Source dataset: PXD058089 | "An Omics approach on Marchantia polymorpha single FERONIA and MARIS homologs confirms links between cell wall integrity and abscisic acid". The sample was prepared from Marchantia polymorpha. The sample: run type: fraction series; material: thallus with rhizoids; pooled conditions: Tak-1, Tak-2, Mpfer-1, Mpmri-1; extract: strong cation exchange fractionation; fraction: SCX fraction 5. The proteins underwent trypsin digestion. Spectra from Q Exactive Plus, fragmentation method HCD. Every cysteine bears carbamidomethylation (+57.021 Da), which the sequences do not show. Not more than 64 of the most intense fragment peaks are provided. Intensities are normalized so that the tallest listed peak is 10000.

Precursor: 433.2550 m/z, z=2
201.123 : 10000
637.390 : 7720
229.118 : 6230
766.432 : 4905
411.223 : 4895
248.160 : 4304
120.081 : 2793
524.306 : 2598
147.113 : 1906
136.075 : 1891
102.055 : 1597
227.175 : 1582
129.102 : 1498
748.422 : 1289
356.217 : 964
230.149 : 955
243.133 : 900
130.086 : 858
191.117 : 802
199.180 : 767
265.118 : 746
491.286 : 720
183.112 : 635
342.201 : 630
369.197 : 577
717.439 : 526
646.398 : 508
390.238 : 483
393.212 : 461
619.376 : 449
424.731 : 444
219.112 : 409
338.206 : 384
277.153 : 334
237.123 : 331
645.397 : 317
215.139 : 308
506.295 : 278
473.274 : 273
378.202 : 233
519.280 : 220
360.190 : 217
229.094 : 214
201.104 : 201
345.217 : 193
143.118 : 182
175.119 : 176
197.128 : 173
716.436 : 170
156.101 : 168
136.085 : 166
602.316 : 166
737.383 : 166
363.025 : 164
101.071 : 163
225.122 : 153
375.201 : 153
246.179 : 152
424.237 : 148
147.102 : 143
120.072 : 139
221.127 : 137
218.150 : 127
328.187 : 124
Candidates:
#1 VELLYTK [65%]
#2 VEILYTK [35%]
The sequence fits with Ile and with Leu.
Observed mass: 864.495 Da
Marked peaks for the leading candidate: y1 = 147.113; y2 = 248.160; y3 = 411.223; y4 = 524.306; y5 = 637.390; y6 = 766.432; b2 = 229.118; b3 = 342.201; y1-H2O = 129.102; y1-NH3 = 130.086; y2-H2O = 230.149; y3-H2O = 393.212; y4-H2O = 506.295; y5-H2O = 619.376; y6-H2O = 748.422; a2 = 201.123; internal LL-CO = 199.180; internal EL-CO = 215.139; internal EL-H2O = 225.122; internal LL = 227.175; internal YT-CO = 237.123; internal EL = 243.133; internal YT = 265.118; internal LY = 277.153; internal ELL-H2O = 338.206; internal ELL = 356.217; internal LYT-H2O = 360.190; internal LYT = 378.202; internal LLY = 390.238; internal LLYT = 491.286; internal ELLY = 519.280; imm E = 102.055; imm Y = 136.075